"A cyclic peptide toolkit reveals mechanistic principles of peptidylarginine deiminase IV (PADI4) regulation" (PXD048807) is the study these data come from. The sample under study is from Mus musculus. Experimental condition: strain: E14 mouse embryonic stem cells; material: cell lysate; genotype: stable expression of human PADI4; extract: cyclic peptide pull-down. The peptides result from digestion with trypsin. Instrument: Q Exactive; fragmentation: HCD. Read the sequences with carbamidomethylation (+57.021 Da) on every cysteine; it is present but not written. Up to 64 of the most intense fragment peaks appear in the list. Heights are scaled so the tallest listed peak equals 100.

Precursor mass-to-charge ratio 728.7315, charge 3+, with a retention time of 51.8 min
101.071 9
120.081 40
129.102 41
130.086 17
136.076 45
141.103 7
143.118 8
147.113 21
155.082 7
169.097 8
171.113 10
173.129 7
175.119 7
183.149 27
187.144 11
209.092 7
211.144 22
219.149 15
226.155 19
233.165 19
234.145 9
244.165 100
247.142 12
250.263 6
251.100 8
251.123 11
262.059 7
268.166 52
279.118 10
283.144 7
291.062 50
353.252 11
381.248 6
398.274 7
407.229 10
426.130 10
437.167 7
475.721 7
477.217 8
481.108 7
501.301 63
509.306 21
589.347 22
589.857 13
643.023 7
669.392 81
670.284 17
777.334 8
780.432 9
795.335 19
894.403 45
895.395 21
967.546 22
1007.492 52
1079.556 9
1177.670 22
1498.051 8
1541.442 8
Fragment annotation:
101.071 → imm(Q)
129.102 → y1-18
130.086 → y1-17
147.113 → y1
234.145 → y2
268.166 → internal PLG
381.248 → internal LPLG
477.217 → b5
501.301 → y5
509.306 → internal PLGLQ
589.347 → y12^2
669.392 → y7
777.334 → b9-18
780.432 → y8-17
795.335 → b9
894.403 → b10
967.546 → y10
1007.492 → b11
Shortlist:
#1 NGPHASSSGVLPLGLQPAPGLSK | 90%
Molecular formula: C96H158N28O30; Precursor error: +1.3 ppm; Explained intensity: 44%; Bonds covered: 9 of 22; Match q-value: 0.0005; Protein: Centrosomal protein of 85 kDa (Cep85, Q8BMK0); Location: 237-259; Species: Mus musculus; Precursor neutral mass: 2183.173 Da; Order taken from the database: N1-A5, S6-G9, P12-L13, G14-Q16, P17-A18, P19-L21